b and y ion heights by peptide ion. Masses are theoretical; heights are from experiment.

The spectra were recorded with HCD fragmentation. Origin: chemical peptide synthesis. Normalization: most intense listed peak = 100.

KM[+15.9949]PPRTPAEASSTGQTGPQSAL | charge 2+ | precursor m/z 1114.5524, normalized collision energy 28
276.138	16	b2
515.282	30	y5
572.304	21	y6
673.352	13	y7
727.392	6	b6
857.415	3	b17^2+
858.432	8	y9
905.941	5	b18^2+
959.479	4	y10
969.971	22	b19^2+
976.987	100	y20^2+
1013.487	20	b20^2+
1024.524	4	b9
1046.511	6	y11
1049.005	32	b21^2+
1050.505	8	y21^2+
1095.562	4	b10
1204.580	4	y13
1555.753	4	b15

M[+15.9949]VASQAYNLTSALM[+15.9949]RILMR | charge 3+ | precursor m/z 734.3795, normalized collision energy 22
247.111	37	b2
318.148	28	b3
405.180	5	b4
533.239	2	b5
604.276	2	b6
717.900	5	y12^2+
799.431	19	y13^2+
834.950	20	y14^2+
835.464	22	y6
898.979	18	y15^2+
942.495	62	y16^2+
978.014	100	y17^2+
1027.548	3	y18^2+

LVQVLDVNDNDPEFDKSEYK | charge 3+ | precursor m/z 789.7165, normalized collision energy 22
147.113	4	y1
213.160	50	b2
310.176	9	y2
341.218	81	b3
439.219	9	y3
440.287	31	b4
553.371	14	b5
571.772	19	y9^2+
668.398	4	b6
686.307	6	y11^2+
743.820	6	y12^2+
769.373	6	y6
800.842	41	y13^2+
850.376	27	y14^2+
907.889	71	y15^2+
964.431	100	y16^2+
1013.966	81	y17^2+
1077.995	78	y18^2+
1142.536	11	y9

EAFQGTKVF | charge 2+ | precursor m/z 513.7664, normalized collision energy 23
166.086	99	y1
201.087	28	b2
265.155	25	y2
340.192	14	y6^2+
348.155	14	b3
381.693	7	b7^2+
393.250	16	y3
413.727	72	y7^2+
431.227	15	b8^2+
449.245	4	y8^2+
476.214	11	b4
494.297	10	y4
533.235	2	b5
551.319	100	y5
634.283	6	b6
679.377	33	y6
762.378	17	b7
826.446	33	y7
861.446	42	b8
897.483	3	y8

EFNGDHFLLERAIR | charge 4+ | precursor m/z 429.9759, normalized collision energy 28
175.119	8	y1
258.174	10	y4^2+
277.118	2	b2
288.203	1	y2
322.696	6	y5^2+
359.240	3	y3
379.238	29	y6^2+
385.565	62	y9^3+
423.907	14	y10^3+
435.780	42	y7^2+
442.914	100	y11^3+
480.928	96	y12^3+
509.314	85	y8^2+
515.341	1	y4
529.951	7	y13^3+
577.843	34	y9^2+
635.357	9	y10^2+
663.867	13	y11^2+
720.889	3	y12^2+

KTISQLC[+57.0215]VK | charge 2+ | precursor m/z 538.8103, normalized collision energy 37
147.113	32	y1
230.150	18	b2
246.181	22	y2
279.666	1	b5^2+
336.208	2	b6^2+
343.234	7	b3
406.212	76	y3
465.758	1	b8^2+
519.296	44	y4
558.325	12	b5
647.354	17	y5
671.409	14	b6
734.387	100	y6
831.439	8	b7
847.471	77	y7
930.508	13	b8
948.518	78	y8

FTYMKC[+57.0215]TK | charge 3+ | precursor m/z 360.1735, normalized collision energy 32
147.113	17	y1
248.160	16	y2
249.123	6	b2
268.647	1	y4^2+
334.167	10	y5^2+
408.191	100	y3
412.187	3	b3
415.699	27	y6^2+
466.222	12	y7^2+
536.286	66	y4
667.327	97	y5
830.390	10	y6

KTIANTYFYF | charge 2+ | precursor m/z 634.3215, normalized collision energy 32
166.086	95	y1
315.184	2	b6^2+
329.150	70	y2
343.234	2	b3
396.716	2	b7^2+
414.271	7	b4
528.314	5	b5
629.362	32	b6
792.425	58	b7
939.493	100	b8
1102.557	17	b9

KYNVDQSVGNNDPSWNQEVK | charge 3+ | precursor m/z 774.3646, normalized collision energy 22
147.113	12	y1
246.181	7	y2
292.166	1	b2
375.224	4	y3
402.206	1	y6^2+
406.208	1	b3
494.248	82	y8^2+
496.246	1	b9^2+
503.282	5	y4
505.277	12	b4
551.762	14	y9^2+
553.267	3	b10^2+
608.783	6	y10^2+
610.289	14	b11^2+
617.325	17	y5
620.304	7	b5
665.805	4	y11^2+
667.802	45	b12^2+
694.315	19	y12^2+
716.329	3	b13^2+
743.850	6	y13^2+
748.362	11	b6
759.845	3	b14^2+
787.366	5	y14^2+
803.405	10	y6
835.394	15	b7
851.395	2	y15^2+
852.884	2	b15^2+
890.437	11	y7
908.908	4	y16^2+
909.906	4	b16^2+
934.463	38	b8
973.935	4	b17^2+
987.489	100	y8
991.484	9	b9
1038.456	7	b18^2+
1087.990	9	b19^2+
1102.516	16	y9
1105.527	7	b10
1216.559	6	y10
1219.570	4	b11
1334.597	32	b12
1387.624	9	y12

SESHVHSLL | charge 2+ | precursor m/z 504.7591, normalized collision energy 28
132.102	15	y1
217.082	34	b2
245.186	21	y2
304.114	5	b3
332.218	4	y3
339.154	23	b6^2+
353.206	4	y6^2+
382.670	100	b7^2+
396.722	29	y7^2+
439.212	60	b8^2+
441.173	13	b4
469.277	15	y4
540.241	18	b5
568.345	8	y5
677.300	20	b6
705.404	6	y6
764.332	32	b7
792.436	19	y7
877.416	5	b8
921.479	1	y8

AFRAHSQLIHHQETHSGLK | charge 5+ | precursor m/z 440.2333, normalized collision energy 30
147.113	100	y1
219.113	8	b2
271.158	15	y5^2+
292.159	50	b5^2+
317.218	15	y3
321.682	10	y6^2+
335.675	30	b6^2+
346.177	66	y9^3+
391.863	10	y10^3+
399.704	72	b7^2+
404.250	63	y4
433.567	12	b11^3+
456.246	90	b8^2+
476.253	14	b12^3+
518.762	39	y9^2+
519.267	33	b13^3+
541.309	11	y5
581.317	41	b10^2+
583.310	53	b5
587.292	34	y10^2+
649.847	16	b11^2+
670.342	10	b6
700.376	10	y12^2+
911.485	15	b8
1024.569	55	b9

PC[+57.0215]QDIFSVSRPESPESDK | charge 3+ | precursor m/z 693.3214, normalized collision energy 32
147.113	65	y1
258.091	100	b2
262.140	25	y2
349.172	51	y3
386.149	18	b3
478.214	5	y4
501.176	46	b4
566.267	9	y10^2+
575.267	25	y5
614.260	12	b5
615.802	5	y11^2+
644.311	6	b11^2+
659.318	38	y12^2+
662.299	20	y6
732.852	88	y13^2+
752.348	12	b13^2+
789.394	58	y14^2+
846.907	63	y15^2+
865.396	9	b15^2+
888.395	33	y8
910.937	89	y16^2+
990.952	85	y17^2+
1131.528	13	y10
1230.596	10	y11
1317.628	18	y12
1464.697	16	y13

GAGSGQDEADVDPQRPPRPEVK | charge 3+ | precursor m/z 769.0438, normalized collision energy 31
129.066	9	b2
147.113	3	y1
186.087	9	b3
246.181	3	y2
273.119	8	b4
330.141	4	b5
411.745	1	y7^2+
458.199	2	b6
472.277	1	y4
489.796	1	y8^2+
573.226	1	b7
602.352	100	y10^2+
659.865	5	y11^2+
709.399	17	y12^2+
766.913	16	y13^2+
802.431	30	y14^2+
822.483	6	y7
866.952	26	y15^2+
924.466	49	y16^2+
988.495	12	y17^2+
1017.006	29	y18^2+
1060.522	6	y19^2+
1080.009	2	b21^2+
1089.033	9	y20^2+
1102.428	2	b12
1203.696	4	y10

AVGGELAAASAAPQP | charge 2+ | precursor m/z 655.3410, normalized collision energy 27
116.071	72	y1
171.113	5	b2
228.134	1	b3
244.129	4	y2
285.156	1	b4
341.182	100	y3
412.219	11	y4
414.198	6	b5
483.256	2	y5
527.282	10	b6
570.288	13	y6
598.320	15	b7
641.325	12	y7
669.357	18	b8
712.362	4	y8
740.394	20	b9
783.400	2	y9
827.426	11	b10
896.484	1	y10
898.463	19	b11
969.500	41	b12
1066.553	2	b13
1194.611	6	b14